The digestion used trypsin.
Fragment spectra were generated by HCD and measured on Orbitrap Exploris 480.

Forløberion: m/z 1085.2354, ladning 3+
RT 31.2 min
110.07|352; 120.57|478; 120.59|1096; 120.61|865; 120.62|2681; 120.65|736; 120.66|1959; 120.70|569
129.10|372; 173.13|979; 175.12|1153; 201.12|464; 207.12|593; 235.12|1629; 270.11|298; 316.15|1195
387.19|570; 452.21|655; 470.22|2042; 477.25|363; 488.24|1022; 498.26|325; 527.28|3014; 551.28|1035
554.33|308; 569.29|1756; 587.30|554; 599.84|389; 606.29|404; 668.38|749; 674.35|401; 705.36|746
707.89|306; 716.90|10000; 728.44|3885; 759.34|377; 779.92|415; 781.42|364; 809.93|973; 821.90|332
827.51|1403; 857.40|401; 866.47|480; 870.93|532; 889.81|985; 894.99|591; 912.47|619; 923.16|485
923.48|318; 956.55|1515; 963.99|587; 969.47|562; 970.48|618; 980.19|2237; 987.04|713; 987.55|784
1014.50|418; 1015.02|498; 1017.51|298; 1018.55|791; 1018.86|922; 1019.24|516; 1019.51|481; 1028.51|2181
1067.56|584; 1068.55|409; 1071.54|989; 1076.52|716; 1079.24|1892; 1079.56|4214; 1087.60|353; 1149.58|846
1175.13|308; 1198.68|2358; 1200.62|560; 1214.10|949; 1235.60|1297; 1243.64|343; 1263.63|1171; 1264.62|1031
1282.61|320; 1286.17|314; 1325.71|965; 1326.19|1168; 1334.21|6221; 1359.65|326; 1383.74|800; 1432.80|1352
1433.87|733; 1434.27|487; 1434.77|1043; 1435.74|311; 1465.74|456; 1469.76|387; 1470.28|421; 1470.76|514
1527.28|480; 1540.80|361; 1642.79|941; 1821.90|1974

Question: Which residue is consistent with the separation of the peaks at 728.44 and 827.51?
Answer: For a gap of 99.07, the match is valine (V), with residue mass 99.07.

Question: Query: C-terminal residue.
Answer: It is arginine (R).

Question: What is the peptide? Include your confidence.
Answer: SLDATVPYYRDALGLGEPHIEEVPTQKVR
Est. probability: 0.99
Alternative assignments: none in contention

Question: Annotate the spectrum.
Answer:
  110.07 imm. H
  173.13 a2
  175.12 y1
  201.12 b2
  207.12 int. PH-CO
  235.12 int. PH
  316.15 b3
  387.19 b4
  470.22 b5-H2O
  477.25 int. EPHI
  488.24 b5
  554.33 int. PTQKV
  569.29 b6-H2O
  587.30 b6
  599.84 y10++
  606.29 int. PHIEE
  668.38 y11++
  705.36 int. PHIEEV
  707.89 y12-H2O++
  716.90 y12++
  728.44 y6
  781.42 y13++
  809.93 y14++
  827.51 y7
  866.47 y15++
  894.99 y16++
  956.55 y8
  980.19 y26+++
  987.04 y18++
  1019.51 b19-H2O++
  1028.51 b19++
  1068.55 y9-NH3
  1076.52 b20-NH3++
  1079.24 precursor-H2O+++
  1079.56 precursor-NH3+++
  1149.58 b21++
  1198.68 y10
  1214.10 b22++
  1263.63 b23++
  1334.21 y23++
  1383.74 y24++
  1432.80 y12
  1434.27 y25++
  1434.77 y25++ 13C
  1465.74 b13
  1469.76 y26++
  1527.28 y27++
  1821.90 b17